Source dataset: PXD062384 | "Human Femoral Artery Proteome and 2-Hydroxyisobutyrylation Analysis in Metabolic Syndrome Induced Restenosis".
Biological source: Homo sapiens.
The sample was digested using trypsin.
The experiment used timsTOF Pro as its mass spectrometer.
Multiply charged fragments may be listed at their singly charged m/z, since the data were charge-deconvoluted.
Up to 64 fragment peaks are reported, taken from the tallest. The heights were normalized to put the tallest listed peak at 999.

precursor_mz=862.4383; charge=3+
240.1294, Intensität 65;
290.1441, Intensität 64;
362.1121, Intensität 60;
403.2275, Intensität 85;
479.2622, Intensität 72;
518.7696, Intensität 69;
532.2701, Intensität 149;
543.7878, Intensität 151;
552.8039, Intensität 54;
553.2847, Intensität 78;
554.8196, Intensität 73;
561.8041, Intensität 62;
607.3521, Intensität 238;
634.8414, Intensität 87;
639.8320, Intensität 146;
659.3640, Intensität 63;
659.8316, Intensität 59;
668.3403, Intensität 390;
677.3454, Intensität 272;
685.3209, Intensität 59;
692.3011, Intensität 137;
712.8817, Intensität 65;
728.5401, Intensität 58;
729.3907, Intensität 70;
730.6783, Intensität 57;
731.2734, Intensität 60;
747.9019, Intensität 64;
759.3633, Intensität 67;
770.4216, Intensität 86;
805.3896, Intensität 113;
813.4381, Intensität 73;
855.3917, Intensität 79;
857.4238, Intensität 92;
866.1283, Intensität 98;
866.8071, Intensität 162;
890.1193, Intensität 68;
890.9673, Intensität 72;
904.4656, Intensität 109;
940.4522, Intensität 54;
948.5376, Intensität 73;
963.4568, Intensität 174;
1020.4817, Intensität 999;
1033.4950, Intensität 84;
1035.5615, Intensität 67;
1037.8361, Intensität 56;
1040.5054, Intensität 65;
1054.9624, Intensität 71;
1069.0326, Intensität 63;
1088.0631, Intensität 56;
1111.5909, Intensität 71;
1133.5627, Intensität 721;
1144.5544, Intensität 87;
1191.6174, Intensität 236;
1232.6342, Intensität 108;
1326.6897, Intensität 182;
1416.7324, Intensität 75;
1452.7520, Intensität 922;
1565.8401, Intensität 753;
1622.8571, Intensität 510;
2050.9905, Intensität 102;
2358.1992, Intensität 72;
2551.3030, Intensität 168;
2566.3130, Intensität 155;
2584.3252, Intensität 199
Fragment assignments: y2 (290.14), y3 (403.23), int(PAAPAA) (479.26), y4 (532.27), b12-H2O²⁺ (552.80), b12-NH3²⁺ (553.28), b12²⁺ (561.80), b7 (607.35), b14-H2O²⁺ (639.83), b15-H2O²⁺ (668.34), b15²⁺ (677.35), y5 (692.30), y6 (805.39), b20²⁺ (890.97), b10 (948.54), y8 (963.46), y9 (1020.48), b11 (1035.56), y10 (1133.56), b13-H2O (1191.62), y11 (1232.63), b16 (1452.75), b17 (1565.84), b18 (1622.86)
Match: KPAAPAAPPFSSSSGVLGTGLC(+57.02)ELDR
How sure: near certain, 99%
Lower-ranked matches: none close
Mods: carbamidomethylation on C22
Formula: C112H181N31O37S
Theoretical neutral mass: 2584.2955 Da
Intensity explained: 65%
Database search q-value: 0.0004
Protein match: Transforming growth factor beta-1-induced transcript 1 protein (TGFB1I1, O43294)
Species: Homo sapiens
Order not fixed by the main ion series: K1-A7, P8-F10, S13-G15, T19-G20, D25-R26